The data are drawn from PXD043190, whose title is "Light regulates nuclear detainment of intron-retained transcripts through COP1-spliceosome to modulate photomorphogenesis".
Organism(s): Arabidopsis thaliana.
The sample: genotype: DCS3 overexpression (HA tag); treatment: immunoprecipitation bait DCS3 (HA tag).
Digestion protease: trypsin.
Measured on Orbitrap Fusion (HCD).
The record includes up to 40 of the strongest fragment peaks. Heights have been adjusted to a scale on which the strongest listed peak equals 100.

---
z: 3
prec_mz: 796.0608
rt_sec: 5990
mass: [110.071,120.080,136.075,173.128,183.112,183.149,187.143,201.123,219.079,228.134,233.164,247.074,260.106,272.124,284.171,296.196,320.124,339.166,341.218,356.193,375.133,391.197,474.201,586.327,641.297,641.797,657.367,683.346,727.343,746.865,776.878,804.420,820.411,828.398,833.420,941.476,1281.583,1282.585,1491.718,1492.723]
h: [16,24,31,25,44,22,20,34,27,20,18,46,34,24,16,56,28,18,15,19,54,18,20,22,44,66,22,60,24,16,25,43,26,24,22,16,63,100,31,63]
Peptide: VTLFGDVYPLPEEQQEWAHK - 60% / none of these - 40%
Measured neutral mass: 2385.161 Da
Fragment ions: imm. H = 110.071 | imm. F = 120.080 | imm. Y = 136.075 | a2 = 173.128 | b2-H2O = 183.112 | b2 = 201.123 | int GDV = 272.124 | y2 = 284.171 | b3-H2O = 296.196 | int FGD = 320.124 | y10++ = 641.297 | y10++ iso1 = 641.797 | y10 = 1281.583 | y12 = 1491.718